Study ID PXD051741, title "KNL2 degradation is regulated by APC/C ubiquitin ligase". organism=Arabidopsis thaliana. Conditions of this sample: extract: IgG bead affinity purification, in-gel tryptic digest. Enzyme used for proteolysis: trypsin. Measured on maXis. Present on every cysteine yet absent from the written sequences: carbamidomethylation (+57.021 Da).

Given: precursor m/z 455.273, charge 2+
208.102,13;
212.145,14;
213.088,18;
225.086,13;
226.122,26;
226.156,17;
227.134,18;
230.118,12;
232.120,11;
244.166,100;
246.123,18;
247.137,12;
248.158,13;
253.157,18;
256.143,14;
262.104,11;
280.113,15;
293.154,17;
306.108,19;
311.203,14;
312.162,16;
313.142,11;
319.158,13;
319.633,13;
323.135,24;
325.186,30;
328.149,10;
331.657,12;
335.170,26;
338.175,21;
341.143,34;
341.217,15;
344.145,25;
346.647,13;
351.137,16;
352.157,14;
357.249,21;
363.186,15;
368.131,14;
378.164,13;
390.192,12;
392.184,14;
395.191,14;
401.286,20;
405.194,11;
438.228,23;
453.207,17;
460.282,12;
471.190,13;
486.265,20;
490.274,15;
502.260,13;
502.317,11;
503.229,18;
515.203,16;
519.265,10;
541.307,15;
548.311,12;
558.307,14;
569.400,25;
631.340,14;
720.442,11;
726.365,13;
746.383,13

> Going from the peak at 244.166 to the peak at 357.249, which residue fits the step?
Taking the difference yields 113.083, in agreement with leucine or isoleucine (L/I), residue mass 113.084.

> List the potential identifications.
DPQVLLPK
Estimated confidence: 0.95

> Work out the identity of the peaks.
213.09: b2 | 226.16: y2-18 | 244.17: y2 | 323.14: b3-18 | 341.14: b3 | 357.25: y3 | 569.40: y5

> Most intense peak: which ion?
Identity of m/z 244.166: y2 - the last 2 residues (PK), charge 1+.

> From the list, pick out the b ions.
b2 and b3.